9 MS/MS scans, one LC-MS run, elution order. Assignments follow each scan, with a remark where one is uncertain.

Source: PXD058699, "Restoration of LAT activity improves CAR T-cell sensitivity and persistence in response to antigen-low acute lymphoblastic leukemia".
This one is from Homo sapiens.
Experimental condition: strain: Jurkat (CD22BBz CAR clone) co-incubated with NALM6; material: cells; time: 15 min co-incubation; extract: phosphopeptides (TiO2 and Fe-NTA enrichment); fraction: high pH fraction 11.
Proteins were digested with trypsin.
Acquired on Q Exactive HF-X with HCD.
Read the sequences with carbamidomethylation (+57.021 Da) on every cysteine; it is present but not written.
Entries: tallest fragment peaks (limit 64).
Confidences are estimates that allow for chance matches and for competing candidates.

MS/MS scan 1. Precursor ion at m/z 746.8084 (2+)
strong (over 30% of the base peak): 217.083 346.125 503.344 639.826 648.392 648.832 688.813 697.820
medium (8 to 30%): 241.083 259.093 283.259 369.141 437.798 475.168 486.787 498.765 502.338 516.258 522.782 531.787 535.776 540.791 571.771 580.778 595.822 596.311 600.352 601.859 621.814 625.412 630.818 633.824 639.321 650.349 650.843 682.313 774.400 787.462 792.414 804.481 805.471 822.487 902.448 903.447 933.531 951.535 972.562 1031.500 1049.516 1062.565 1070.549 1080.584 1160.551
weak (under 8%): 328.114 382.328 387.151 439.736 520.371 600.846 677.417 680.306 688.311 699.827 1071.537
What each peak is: 283.259 -> y_2+ +K[+4.0251]K[+4.0251]; 382.328 -> y_3+ +V; 217.083 -> b_2+ +SE; 346.125 -> b_3+ +E; 475.168 -> b_4+ +E; 625.412 -> y_6-H3PO4+; 792.414 -> y_7-H3PO4+; 1049.516 -> y_9-H3PO4+; 328.114 -> b_3-H2O+; 697.820 -> precursor-H3PO4++; 369.141 -> int EEQ-H2O; 387.151 -> int EEQ
Interpretation: SEEEQS[+79.9663]S[+79.9663]SSVK[+4.0251]K[+4.0251] - 0.35; alternatively SEEEQS[+79.9663]SSS[+79.9663]VK[+4.0251]K[+4.0251] - 0.30; alternatively SEEEQS[+79.9663]SS[+79.9663]SVK[+4.0251]K[+4.0251] - 0.30
Protein: Heterogeneous nuclear ribonucleoproteins C1/C2 (HNRNPC, P07910)

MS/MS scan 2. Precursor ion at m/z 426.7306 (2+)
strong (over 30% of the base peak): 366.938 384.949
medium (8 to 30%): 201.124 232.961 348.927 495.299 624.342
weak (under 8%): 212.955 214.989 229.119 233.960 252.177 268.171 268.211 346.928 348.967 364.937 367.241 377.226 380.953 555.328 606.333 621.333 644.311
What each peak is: 268.171 -> y_2+ +SR[+6.0201]; 367.241 -> y_3+ +V; 495.299 -> y_5+ +GA; 624.342 -> y_6+ +E; 229.119 -> b_2+ +DL; 606.333 -> y_6-H2O+; 201.124 -> a_2+
Interpretation: DLEGAVSR[+6.0201] - 0.75

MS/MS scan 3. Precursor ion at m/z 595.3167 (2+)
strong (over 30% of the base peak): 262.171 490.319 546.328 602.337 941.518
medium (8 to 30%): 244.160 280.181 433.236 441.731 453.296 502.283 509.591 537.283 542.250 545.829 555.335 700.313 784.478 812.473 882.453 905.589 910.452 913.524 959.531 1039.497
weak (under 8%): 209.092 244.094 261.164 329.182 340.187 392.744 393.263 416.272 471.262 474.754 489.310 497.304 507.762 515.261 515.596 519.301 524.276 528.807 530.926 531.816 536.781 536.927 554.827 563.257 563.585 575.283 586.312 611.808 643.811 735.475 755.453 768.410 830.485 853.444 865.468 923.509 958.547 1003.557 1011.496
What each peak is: 280.181 -> y_2+ +EK[+4.0251]; 393.263 -> y_3+ +L; 490.319 -> y_4+ +P; 1003.557 -> y_8+; 502.283 -> y_8++; 244.094 -> b_3+ +GEG; 519.301 -> b_5+ +IR[+6.0201]; 700.313 -> b_6+ +T[+79.9663]; 910.452 -> b_8+ +PL; 1039.497 -> b_9+ +E; 262.171 -> y_2-H2O+; 735.475 -> y_6-H3PO4+; 905.589 -> y_8-H3PO4+; 453.296 -> y_8-H3PO4++; 602.337 -> b_6-H3PO4+; 812.473 -> b_8-H3PO4+; 941.518 -> b_9-H3PO4+; 471.262 -> b_9-H3PO4++; 882.453 -> a_8+; 1011.496 -> a_9+; 546.328 -> precursor-H3PO4++; 586.312 -> precursor-H2O++; 340.187 -> int PLE
Interpretation: GEGIR[+6.0201]T[+79.9663]PLEK[+4.0251] - 0.99
Elemental formula: C41[13C]6H79[2H]4N14O19P
Precursor mass error: +3.3 ppm
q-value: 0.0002
Protein: Chromodomain-helicase-DNA-binding protein 3 (CHD3, Q12873)

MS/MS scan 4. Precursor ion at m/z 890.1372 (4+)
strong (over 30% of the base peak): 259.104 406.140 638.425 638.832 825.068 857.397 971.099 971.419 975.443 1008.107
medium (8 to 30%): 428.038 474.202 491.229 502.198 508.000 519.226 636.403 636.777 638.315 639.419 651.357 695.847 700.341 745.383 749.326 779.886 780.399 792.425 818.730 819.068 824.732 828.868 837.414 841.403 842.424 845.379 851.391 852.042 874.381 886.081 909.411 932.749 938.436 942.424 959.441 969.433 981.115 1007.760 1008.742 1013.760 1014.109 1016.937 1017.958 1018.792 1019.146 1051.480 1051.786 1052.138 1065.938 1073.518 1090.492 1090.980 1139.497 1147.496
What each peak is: 695.847 -> y_14++; 745.383 -> y_15++ +V; 828.868 -> y_16++ +S[+79.9663]; 1065.938 -> y_20++; 971.099 -> y_27+++; 1013.760 -> y_28+++ +Q; 1051.480 -> y_29+++ +I; 259.104 -> b_3+ +SGN; 406.140 -> b_4+ +M[+15.9949]; 519.226 -> b_5+ +I; 779.886 -> y_16-H3PO4++; 837.414 -> y_17-H3PO4++; 959.441 -> y_19-H3PO4++; 1016.937 -> y_20-H3PO4++; 1090.492 -> y_21-H3PO4++; 1147.496 -> y_22-H3PO4++; 502.198 -> b_5-NH3+; 491.229 -> a_5+
Interpretation: SGNM[+15.9949]IQSANDK[+4.0251]NFDDEDS[+79.9663]VDGNR[+6.0201]PSSASSTSSK[+4.0251] - 0.50; alternatively SGNM[+15.9949]IQSANDK[+4.0251]NFDDEDSVDGNR[+6.0201]PSSAS[+79.9663]STSSK[+4.0251] - 0.10; alternatively SGNM[+15.9949]IQSANDK[+4.0251]NFDDEDSVDGNR[+6.0201]PSSASS[+79.9663]TSSK[+4.0251] - 0.10; alternatively SGNM[+15.9949]IQSANDK[+4.0251]NFDDEDSVDGNR[+6.0201]PSSASSTS[+79.9663]SK[+4.0251] - 0.05

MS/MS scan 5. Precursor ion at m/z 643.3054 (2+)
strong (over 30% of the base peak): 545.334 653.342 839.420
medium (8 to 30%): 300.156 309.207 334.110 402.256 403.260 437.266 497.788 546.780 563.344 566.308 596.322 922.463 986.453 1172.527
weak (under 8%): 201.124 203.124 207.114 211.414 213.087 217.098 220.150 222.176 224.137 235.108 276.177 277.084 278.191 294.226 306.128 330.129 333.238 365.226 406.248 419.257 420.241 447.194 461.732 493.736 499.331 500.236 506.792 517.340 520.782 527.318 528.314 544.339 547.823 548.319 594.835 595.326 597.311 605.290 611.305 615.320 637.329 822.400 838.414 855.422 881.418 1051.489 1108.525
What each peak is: 222.176 -> y_2+ +AK[+4.0251]; 309.207 -> y_3+ +S; 437.266 -> y_4+ +Q; 566.308 -> y_5+ +E; 653.342 -> y_6+ +S; 839.420 -> y_7+ +W; 986.453 -> y_8+ +M[+15.9949]; 493.736 -> y_8++; 1172.527 -> y_10+ +GE; 300.156 -> b_3+ +LGE; 447.194 -> b_4+ +M[+15.9949]; 419.257 -> y_4-H2O+; 420.241 -> y_4-NH3+; 822.400 -> y_7-NH3+; 922.463 -> y_8-CH4SO+; 461.732 -> y_8-CH4SO++; 1108.525 -> y_10-CH4SO+; 611.305 -> precursor-CH4SO++; 334.110 -> int GEM[+15.9949]
Interpretation: LGEM[+15.9949]WSEQSAK[+4.0251] - 0.99
Elemental formula: C54H80[2H]4N14O20S
Precursor mass error: +0.3 ppm
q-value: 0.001
Protein: High mobility group protein B2 (HMGB2, P26583)

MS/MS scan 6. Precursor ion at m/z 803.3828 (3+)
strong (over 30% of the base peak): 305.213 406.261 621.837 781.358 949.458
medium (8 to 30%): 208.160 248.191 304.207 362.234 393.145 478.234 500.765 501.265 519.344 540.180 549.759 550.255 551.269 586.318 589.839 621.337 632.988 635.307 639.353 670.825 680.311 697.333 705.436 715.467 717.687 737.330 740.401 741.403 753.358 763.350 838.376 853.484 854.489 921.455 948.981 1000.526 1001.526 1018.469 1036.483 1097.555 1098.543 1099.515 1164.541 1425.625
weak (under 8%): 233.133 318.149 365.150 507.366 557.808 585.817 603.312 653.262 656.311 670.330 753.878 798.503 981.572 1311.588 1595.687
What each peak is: 208.160 -> y_2+ +GK[+4.0251]; 305.213 -> y_3+ +P; 406.261 -> y_4+ +T; 519.344 -> y_5+ +L; 715.467 -> y_7+ +PV; 1097.555 -> y_11+; 551.269 -> b_4+; 680.311 -> b_5+ +E; 781.358 -> b_6+ +T; 949.458 -> b_8+ +PA; 1036.483 -> b_9+ +S; 1164.541 -> b_10+ +Q; 1311.588 -> b_11+ +M[+15.9949]; 1425.625 -> b_13+ +GG; 798.503 -> y_8-H3PO4+; 233.133 -> b_2-NH3+; 763.350 -> b_6-H2O+; 1018.469 -> b_9-H2O+; 1595.687 -> b_15-H3PO4+; 921.455 -> a_8+
Interpretation: SR[+6.0201]WDETPASQM[+15.9949]GGST[+79.9663]PVLTPGK[+4.0251] - 0.80; alternatively SR[+6.0201]WDETPASQM[+15.9949]GGS[+79.9663]TPVLTPGK[+4.0251] - 0.15
Protein: Splicing factor 3B subunit 1 (SF3B1, O75533)

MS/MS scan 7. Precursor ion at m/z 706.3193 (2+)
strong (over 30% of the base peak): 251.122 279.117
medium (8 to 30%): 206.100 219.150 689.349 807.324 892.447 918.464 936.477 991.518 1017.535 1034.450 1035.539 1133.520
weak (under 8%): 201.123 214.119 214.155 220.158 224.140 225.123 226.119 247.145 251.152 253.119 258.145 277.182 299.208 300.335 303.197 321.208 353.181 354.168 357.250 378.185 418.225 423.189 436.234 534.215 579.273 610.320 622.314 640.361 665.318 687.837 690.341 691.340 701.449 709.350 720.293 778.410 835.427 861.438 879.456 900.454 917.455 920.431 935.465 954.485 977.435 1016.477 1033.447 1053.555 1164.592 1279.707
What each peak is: 534.215 -> y_4+; 720.293 -> y_5+ +W; 807.324 -> y_6+ +S; 977.435 -> y_8+ +GL; 1034.450 -> y_9+ +G; 1133.520 -> y_10+ +V; 279.117 -> b_2+ +MF; 378.185 -> b_3+ +V; 220.158 -> y_2-H3PO4+; 321.208 -> y_3-H3PO4+; 436.234 -> y_4-H3PO4+; 622.314 -> y_5-H3PO4+; 709.350 -> y_6-H3PO4+; 879.456 -> y_8-H3PO4+; 936.477 -> y_9-H3PO4+; 1035.539 -> y_10-H3PO4+; 251.122 -> a_2+; 201.123 -> int LS; 214.119 -> int VGG; 219.150 -> int FV-CO; 247.145 -> int FV; 258.145 -> int GLS
Interpretation: MFVGGLSWDTS[+79.9663]K[+4.0251] - 0.80; alternatively MFVGGLSWDT[+79.9663]SK[+4.0251] - 0.20
Protein: Heterogeneous nuclear ribonucleoprotein A/B (HNRNPAB, Q99729)

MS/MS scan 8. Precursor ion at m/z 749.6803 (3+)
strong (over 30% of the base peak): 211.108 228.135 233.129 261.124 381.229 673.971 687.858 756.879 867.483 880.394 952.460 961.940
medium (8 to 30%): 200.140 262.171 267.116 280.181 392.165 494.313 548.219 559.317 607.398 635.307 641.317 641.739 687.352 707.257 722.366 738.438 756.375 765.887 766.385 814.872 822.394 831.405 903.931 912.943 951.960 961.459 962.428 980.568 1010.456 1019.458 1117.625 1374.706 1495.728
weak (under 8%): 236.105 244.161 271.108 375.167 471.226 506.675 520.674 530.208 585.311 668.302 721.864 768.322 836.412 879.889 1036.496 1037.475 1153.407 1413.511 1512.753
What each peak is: 280.181 -> y_2+ +EK[+4.0251]; 381.229 -> y_3+ +T; 494.313 -> y_4+ +L; 607.398 -> y_5+ +I; 738.438 -> y_6+ +M; 867.483 -> y_7+ +E; 980.568 -> y_8+ +I; 1117.625 -> y_9+ +H; 559.317 -> y_9++; 1374.706 -> y_11+ +PC; 687.858 -> y_11++; 814.872 -> y_13++ +SS[+79.9663]; 880.394 -> y_14++ +M; 1010.456 -> y_16++ +PY; 673.971 -> y_16+++; 228.135 -> b_2+ +IN; 262.171 -> y_2-H2O+; 722.366 -> y_12-H3PO4++; 765.887 -> y_13-H3PO4++; 831.405 -> y_14-H3PO4++; 912.943 -> y_15-H3PO4++; 961.459 -> y_16-H3PO4++; 211.108 -> b_2-NH3+; 471.226 -> b_4-NH3+; 200.140 -> a_2+; 233.129 -> int PY-CO; 261.124 -> int PY; 375.167 -> int NPY; 392.165 -> int PYM; 768.322 -> int PCHIEM; 766.385 -> y_13-H3PO4++ isotope
Interpretation: INPYMSS[+79.9663]PCHIEMILTEK[+4.0251] - 0.95
Elemental formula: C94H148[2H]4N23O32PS3
Precursor mass error: +2.9 ppm
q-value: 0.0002
Protein: Large ribosomal subunit protein uL22 (RPL17, P18621)

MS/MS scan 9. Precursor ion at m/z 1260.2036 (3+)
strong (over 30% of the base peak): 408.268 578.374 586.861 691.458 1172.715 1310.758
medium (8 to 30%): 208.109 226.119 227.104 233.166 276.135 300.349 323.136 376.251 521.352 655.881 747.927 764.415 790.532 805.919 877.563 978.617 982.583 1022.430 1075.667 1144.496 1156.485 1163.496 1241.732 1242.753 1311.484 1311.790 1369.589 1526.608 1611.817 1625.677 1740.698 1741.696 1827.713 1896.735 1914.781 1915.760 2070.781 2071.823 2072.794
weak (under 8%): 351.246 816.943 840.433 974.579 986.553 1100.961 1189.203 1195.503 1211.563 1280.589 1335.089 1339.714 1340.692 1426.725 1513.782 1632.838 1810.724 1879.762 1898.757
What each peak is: 351.246 -> y_3+ +GLR[+6.0201]; 408.268 -> y_4+ +G; 521.352 -> y_5+ +L; 578.374 -> y_6+ +G; 691.458 -> y_7+ +L; 790.532 -> y_8+ +V; 877.563 -> y_9+ +S; 978.617 -> y_10+ +T; 1075.667 -> y_11+ +P; 1172.715 -> y_12+ +P; 586.861 -> y_12++; 1339.714 -> y_13+ +S[+79.9663]; 1426.725 -> y_14+ +S; 1513.782 -> y_15+ +S; 805.919 -> y_16++ +P; 276.135 -> b_2+ +FQ; 1022.430 -> b_8+; 1311.484 -> b_10+ +CE; 1526.608 -> b_12+ +TN; 1625.677 -> b_13+ +V; 1740.698 -> b_14+ +D; 1827.713 -> b_15+ +S; 1914.781 -> b_16+ +S; 1241.732 -> y_13-H3PO4+; 840.433 -> y_17-H3PO4++; 1896.735 -> b_16-H2O+; 2070.781 -> b_18-H3PO4+; 1741.696 -> b_14+ isotope
Interpretation: FQTEYSEHCETNVDSSSS[+79.9663]PSSS[+79.9663]PPTSVLGLGGLR[+6.0201] - 0.85
Elemental formula: C145[13C]6H236N42O65P2S
Precursor mass error: +1.1 ppm
Protein: Dual specificity protein phosphatase 7 (DUSP7, Q16829)